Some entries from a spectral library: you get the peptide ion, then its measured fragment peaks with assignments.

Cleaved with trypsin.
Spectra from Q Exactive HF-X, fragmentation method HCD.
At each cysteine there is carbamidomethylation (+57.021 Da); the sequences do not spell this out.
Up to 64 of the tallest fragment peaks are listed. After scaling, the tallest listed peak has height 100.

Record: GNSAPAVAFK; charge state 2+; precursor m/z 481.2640
101.073	20	?
120.083	7	immonium F
127.052	22	?
129.104	21	y1-H2O
130.088	12	y1-NH3
131.083	20	?
143.120	9	?
147.115	26	y1
155.047	17	b2-NH3
159.079	18	?
169.100	11	?
171.115	8	?
172.074	32	b2
173.131	21	?
175.122	12	?
197.131	11	?
199.184	12	?
215.142	14	?
218.153	10	?
224.070	9	?
241.097	44	b3-H2O
242.078	11	b3-NH3
242.153	10	int. AVA
254.153	19	?
259.108	17	b3
267.113	17	?
268.168	15	y5^2
272.176	57	?
278.157	8	?
284.140	8	?
285.123	25	?
294.125	10	?
294.185	11	y2
312.135	12	b4-H2O
316.697	31	y6^2
339.208	21	int. APAV
353.187	17	?
362.209	7	?
365.224	22	y3
371.245	11	?
386.704	10	?
402.241	32	?
432.286	12	?
458.146	8	?
458.285	7	?
463.259	12	?
464.299	10	?
471.716	24	?
472.209	16	?
486.277	18	int. PAVAF
535.333	9	y5
561.332	22	?
573.173	19	?
632.386	100	y6
662.352	26	?
672.367	21	?
689.395	41	?
703.425	16	y7
733.381	8	?
734.381	12	?
790.453	23	y8
802.477	15	?
830.411	7	?
847.442	29	?
Match confidence: secure, 99%

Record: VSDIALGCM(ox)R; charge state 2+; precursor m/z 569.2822
120.083	3	?
129.104	29	?
136.078	3	?
143.120	3	?
145.099	3	?
147.115	4	?
157.136	3	?
159.115	6	a2
171.115	2	?
175.122	4	y1
178.056	34	?
180.051	8	?
185.131	4	?
187.110	5	b2
199.110	3	?
199.183	5	?
201.126	8	?
210.029	2	?
212.106	18	?
227.106	7	?
229.121	4	?
244.217	4	?
246.148	7	?
260.201	5	?
280.170	2	?
284.129	12	b3-H2O
300.160	2	int. DIA
300.940	2	?
302.139	19	b3
311.143	4	?
316.154	4	int. SDI
325.192	3	?
326.175	10	?
339.209	2	?
343.203	100	?
357.219	4	?
387.193	5	int. SDIA
387.233	4	?
430.238	6	?
456.291	2	?
472.241	3	?
475.215	11	y4-CH4SO
483.811	3	?
486.264	2	b5
500.278	2	?
539.214	19	y4
541.353	2	?
551.285	2	?
552.274	2	?
560.301	3	?
588.301	10	y5-CH4SO
641.337	2	?
652.300	14	y5
659.339	17	y6-CH4SO
723.338	22	y6
772.423	3	y7-CH4SO
836.424	4	y7
838.516	10	?
846.392	3	?
887.451	5	y8-CH4SO
910.385	3	?
951.452	5	y8
974.483	3	y9-CH4SO
1038.481	4	y9
Match confidence: secure, 99%

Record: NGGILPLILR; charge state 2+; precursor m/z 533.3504
120.083	2	?
127.052	4	?
129.104	3	?
141.104	2	?
143.120	2	int. GI-CO
144.079	8	a2
147.115	1	?
155.047	4	b2-NH3
171.115	1	int. GI
172.074	49	b2
174.057	2	?
175.122	10	y1
183.152	1	int. LP-CO
199.183	3	int. IL-CO
200.141	1	?
200.204	3	?
211.086	2	b3-H2O
211.147	3	int. LP
212.070	7	b3-NH3
218.214	1	?
221.132	3	?
226.122	5	?
227.179	2	int. IL
228.138	7	int. GGI
229.096	77	b3
271.180	1	y2-NH3
288.207	4	y2
291.174	2	?
296.176	2	?
297.160	13	?
300.910	2	?
300.953	3	?
304.166	2	?
306.220	9	y5^2
308.128	2	?
314.186	15	a4
324.171	3	b4-H2O
324.233	4	int. ILP
325.155	13	b4-NH3
339.206	1	?
342.182	25	b4
342.229	1	?
362.762	2	y6^2
401.293	4	y3
410.246	4	?
427.272	2	a5
428.292	1	?
437.318	1	int. ILPL
438.241	2	b5-NH3
455.267	2	b5
514.382	4	y4
594.407	3	y5-NH3
611.432	100	y5
612.319	1	?
624.317	3	?
680.858	2	?
704.383	2	?
707.492	2	y6-NH3
724.518	71	y6
735.461	2	?
837.604	13	y7
894.625	13	y8
951.641	6	y9
961.631	9	?
Match confidence: secure, 99%

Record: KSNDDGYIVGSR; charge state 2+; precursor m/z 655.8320
101.109	7	a1
110.073	22	?
112.052	8	?
117.316	5	?
120.046	6	?
129.068	4	?
129.104	100	?
130.088	9	?
136.065	7	?
136.077	11	immonium Y
145.099	8	?
147.115	11	?
152.059	4	?
155.084	5	?
158.094	4	y1-NH3
169.099	4	?
173.094	10	?
175.122	19	y1
189.090	8	?
198.127	9	b2-H2O
201.127	5	?
216.137	11	b2
217.085	10	?
217.166	12	?
229.122	8	?
239.119	5	?
239.261	4	?
244.169	7	?
262.153	5	y2
267.114	8	?
285.160	6	?
300.917	7	?
300.957	10	?
313.156	4	b3-NH3
319.177	24	y3
332.116	4	?
418.249	18	y4
418.673	7	?
418.729	7	?
445.212	15	b4
531.330	15	y5
560.241	16	b5
591.321	4	?
628.332	6	?
637.307	7	?
637.824	6	?
638.316	8	?
639.294	11	?
646.826	27	precursor-H2O^2
647.318	39	precursor-NH3^2
648.304	5	?
694.387	7	y6
751.423	32	y7
780.327	7	b7
838.385	12	?
866.448	26	y8
893.408	7	b8
981.473	13	y9
992.484	7	b9
1004.502	5	?
1025.387	6	?
1095.521	35	y10
1164.541	9	y11-H2O
1182.556	59	y11
Match confidence: secure, 99%

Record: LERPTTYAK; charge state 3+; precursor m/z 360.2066
101.109	2	immonium K
102.057	1	immonium E
112.089	1	immonium R-NH3
129.104	30	y1-H2O
130.088	23	y1-NH3
136.078	27	immonium Y
147.115	34	y1
181.722	1	?
197.131	1	?
200.124	2	b3^2
200.142	5	y2-H2O
215.142	10	a2
217.006	2	?
217.030	3	?
218.153	22	y2
234.653	1	?
237.127	2	?
243.138	2	b2
251.118	2	?
269.129	7	?
285.179	2	?
286.155	8	int. ER
300.936	6	?
340.693	3	b6-H2O^2
348.199	2	?
351.686	1	?
365.683	1	?
381.220	9	y3
399.239	3	b3
410.232	2	y7-NH3^2
418.742	25	y7^2
419.169	2	?
452.244	2	?
454.444	1	?
456.263	3	int. RPTT
461.248	3	?
465.252	4	?
466.245	2	?
474.258	17	y8-H2O^2
482.268	5	y4
483.264	100	y8^2
483.345	3	?
552.254	1	?
557.311	2	?
567.296	5	?
579.334	2	b5-H2O
583.323	3	y5
585.308	9	?
597.344	3	b5
619.328	3	?
654.370	2	?
662.370	2	?
680.373	9	y6
690.363	4	?
698.392	5	b6
704.345	3	?
720.378	6	?
730.362	1	?
748.375	14	?
791.417	8	?
801.401	2	?
819.414	18	?
837.422	3	?
861.454	2	b7
Match confidence: secure, 99%